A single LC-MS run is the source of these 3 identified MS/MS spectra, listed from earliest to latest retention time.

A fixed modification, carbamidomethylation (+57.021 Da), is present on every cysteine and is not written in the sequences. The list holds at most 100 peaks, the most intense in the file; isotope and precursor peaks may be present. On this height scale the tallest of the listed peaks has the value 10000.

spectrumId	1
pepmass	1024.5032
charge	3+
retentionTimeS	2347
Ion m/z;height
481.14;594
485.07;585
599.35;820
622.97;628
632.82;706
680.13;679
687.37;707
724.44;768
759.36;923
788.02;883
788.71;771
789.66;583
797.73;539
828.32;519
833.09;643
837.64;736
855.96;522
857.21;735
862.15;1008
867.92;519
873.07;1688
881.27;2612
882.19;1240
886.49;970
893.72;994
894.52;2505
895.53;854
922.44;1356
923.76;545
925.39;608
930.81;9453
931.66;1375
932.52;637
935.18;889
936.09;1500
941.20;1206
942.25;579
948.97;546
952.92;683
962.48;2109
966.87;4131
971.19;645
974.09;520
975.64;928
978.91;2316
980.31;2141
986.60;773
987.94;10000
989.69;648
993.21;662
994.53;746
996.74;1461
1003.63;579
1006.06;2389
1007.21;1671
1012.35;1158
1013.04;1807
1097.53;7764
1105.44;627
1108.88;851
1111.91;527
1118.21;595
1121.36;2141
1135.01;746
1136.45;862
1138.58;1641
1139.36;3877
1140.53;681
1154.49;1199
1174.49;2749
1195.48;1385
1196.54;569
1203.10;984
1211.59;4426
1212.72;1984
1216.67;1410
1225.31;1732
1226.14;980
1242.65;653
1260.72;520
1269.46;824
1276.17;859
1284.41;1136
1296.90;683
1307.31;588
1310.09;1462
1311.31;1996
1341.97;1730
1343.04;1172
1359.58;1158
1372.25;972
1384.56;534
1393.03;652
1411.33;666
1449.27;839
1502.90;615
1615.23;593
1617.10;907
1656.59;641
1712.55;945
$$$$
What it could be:
- EVHHYCTLVGYGCNAVNPYLTYATIR: probable, 90%
Assigned peaks:
* 724.44 = y6
* 788.71 = b13^2
* 828.32 = y14^2
* 881.27 = b15^2
* 930.81 = b16^2
* 966.87 = y17^2
* 978.91 = b17-H2O^2
* 987.94 = b17^2
* 1097.53 = y9
* 1118.21 = b19^2
* 1139.36 = b9
* 1140.53 = b9 13C
* 1174.49 = b20^2
* 1211.59 = y10
* 1212.72 = y10 13C
* 1225.31 = b21^2
* 1276.17 = y22-H2O^2
* 1341.97 = b23^2
* 1359.58 = b11
* 1449.27 = b25^2

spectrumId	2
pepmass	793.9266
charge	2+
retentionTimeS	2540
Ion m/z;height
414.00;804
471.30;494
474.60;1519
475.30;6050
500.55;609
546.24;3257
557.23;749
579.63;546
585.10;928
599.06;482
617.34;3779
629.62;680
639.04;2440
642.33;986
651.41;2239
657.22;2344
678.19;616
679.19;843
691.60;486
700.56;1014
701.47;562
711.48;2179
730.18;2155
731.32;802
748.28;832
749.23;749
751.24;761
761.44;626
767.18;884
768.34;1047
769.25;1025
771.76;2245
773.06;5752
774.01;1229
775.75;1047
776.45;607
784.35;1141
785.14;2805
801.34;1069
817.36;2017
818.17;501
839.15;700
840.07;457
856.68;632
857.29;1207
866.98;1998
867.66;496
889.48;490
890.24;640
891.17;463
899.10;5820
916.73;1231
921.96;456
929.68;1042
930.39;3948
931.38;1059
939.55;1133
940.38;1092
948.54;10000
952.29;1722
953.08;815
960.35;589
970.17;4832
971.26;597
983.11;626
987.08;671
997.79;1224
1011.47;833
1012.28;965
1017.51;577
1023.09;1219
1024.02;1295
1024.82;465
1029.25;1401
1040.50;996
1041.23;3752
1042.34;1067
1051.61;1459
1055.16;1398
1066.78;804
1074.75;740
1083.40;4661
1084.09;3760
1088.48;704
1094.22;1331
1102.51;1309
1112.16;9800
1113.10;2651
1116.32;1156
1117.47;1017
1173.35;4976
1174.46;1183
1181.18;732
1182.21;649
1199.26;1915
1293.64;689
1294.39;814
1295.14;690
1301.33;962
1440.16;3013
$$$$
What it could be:
- ADVQGSVEALAASLQK: confident, 99%
Assigned peaks:
* 414.00 = b4
* 475.30 = y4
* 546.24 = y5
* 599.06 = y6-H2O
* 617.34 = y6
* 639.04 = b7-H2O
* 651.41 = y13^2
* 657.22 = b7
* 730.18 = y7
* 731.32 = y7 13C
* 801.34 = y8
* 839.15 = b9-H2O
* 857.29 = b9
* 930.39 = y9
* 931.38 = y9 13C
* 952.29 = b10-H2O
* 970.17 = b10
* 971.26 = b10 13C
* 1012.28 = y10-NH3
* 1029.25 = y10
* 1041.23 = b11
* 1042.34 = b11 13C
* 1094.22 = b12-H2O
* 1112.16 = b12
* 1113.10 = b12 13C
* 1116.32 = y11
* 1117.47 = y11 13C
* 1173.35 = y12
* 1174.46 = y12 13C
* 1199.26 = b13
* 1294.39 = b14-H2O
* 1301.33 = y13

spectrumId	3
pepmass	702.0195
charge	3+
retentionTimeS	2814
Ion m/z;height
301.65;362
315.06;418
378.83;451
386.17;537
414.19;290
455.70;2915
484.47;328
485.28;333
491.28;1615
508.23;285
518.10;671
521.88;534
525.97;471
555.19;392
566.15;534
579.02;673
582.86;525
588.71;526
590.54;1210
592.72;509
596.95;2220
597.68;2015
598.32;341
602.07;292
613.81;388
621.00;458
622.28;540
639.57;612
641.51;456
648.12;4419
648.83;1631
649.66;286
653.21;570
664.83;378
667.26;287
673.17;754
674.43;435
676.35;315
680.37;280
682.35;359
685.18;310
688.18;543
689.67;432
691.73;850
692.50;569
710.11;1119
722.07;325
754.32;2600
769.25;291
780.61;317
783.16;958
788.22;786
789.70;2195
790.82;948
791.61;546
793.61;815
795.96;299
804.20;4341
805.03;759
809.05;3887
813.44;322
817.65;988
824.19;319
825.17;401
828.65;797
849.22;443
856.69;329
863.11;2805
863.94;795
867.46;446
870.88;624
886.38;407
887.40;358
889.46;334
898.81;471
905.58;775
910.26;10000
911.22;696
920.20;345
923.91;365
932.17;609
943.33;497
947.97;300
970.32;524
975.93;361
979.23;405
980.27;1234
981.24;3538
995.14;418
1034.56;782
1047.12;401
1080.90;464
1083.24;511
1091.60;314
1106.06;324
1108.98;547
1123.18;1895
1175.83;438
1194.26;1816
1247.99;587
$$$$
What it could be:
- GSYAFALVDAQAPDVFYAAK: confident, 99%
Assigned peaks:
* 378.83 = b4
* 455.70 = y8^2
* 491.28 = y9^2
* 525.97 = b5
* 590.54 = y11^2
* 596.95 = b6
* 597.68 = b12^2
* 648.12 = y12^2
* 710.11 = b7
* 754.32 = y14^2
* 789.70 = y15^2
* 809.05 = b8
* 817.65 = b16-H2O^2
* 863.11 = y16^2
* 910.26 = y8
* 911.22 = y8 13C
* 980.27 = y18^2
* 981.24 = y9
* 995.14 = b10
* 1123.18 = b11
* 1194.26 = b12

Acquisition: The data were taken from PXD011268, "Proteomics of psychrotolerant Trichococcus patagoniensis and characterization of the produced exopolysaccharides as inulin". Sample from Trichococcus patagoniensis. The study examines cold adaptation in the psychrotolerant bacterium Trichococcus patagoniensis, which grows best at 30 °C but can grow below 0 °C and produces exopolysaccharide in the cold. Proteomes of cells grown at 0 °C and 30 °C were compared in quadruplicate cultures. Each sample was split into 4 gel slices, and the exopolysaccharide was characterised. Sample conditions: strain: DSM 18806T; material: cells; treatment: growth at 30 °C; extract: French press lysate, in-gel tryptic digest; fraction: gel slice a. Digest: trypsin. The peptide ions were fragmented by CID; the mass spectrometer was LTQ Orbitrap. Fragment m/z values are accurate only to about 0.5.